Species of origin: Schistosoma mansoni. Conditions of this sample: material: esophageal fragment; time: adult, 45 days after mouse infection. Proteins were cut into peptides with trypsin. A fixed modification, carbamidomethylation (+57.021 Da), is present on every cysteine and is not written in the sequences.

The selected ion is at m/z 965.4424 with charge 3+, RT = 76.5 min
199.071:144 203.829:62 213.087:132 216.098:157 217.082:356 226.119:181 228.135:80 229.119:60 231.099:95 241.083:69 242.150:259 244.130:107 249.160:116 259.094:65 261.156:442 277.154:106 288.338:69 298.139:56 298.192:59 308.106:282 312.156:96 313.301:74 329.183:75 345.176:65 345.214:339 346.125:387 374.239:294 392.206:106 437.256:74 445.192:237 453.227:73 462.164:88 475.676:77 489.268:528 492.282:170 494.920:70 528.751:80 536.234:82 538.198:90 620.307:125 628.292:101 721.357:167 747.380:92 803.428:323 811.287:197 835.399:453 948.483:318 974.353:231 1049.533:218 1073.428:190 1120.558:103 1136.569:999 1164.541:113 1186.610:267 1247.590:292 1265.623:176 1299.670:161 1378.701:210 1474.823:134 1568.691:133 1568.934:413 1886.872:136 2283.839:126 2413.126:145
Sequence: FCTESGEYVSEEVLQSTLNTMDINK [very high]
Modifications: only the fixed ones
Chemical formula: C122H192N30O47S2
Calculated mass: 2893.2998 Da
Mass error: +1.9 ppm
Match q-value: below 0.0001
Measured neutral mass: 2893.305 Da
Order not shown by the fragments: F1-C2, T3-E4, S5-E7, S10-Q15, N24-K25
What each peak is: internal ES-H2O 199.071; internal TE-H2O 213.087; internal QS 216.098; internal ES 217.082; internal LN 228.135; internal EV 229.119; internal TE 231.099; internal EE-H2O 241.083; internal LQ 242.150; y2-NH3 244.130; internal EE 259.094; y2 261.156; b2 308.106; internal LQS 329.183; internal SEE 346.125; y3 374.239; internal VSEE 445.192; internal NTMD 462.164; y4 489.268; b4 538.198; y5 620.307; y6 721.357; b7 811.287; y7 835.399; y8 948.483; b8 974.353; y9 1049.533; b9 1073.428; y10 1136.569; y11-NH3 1247.590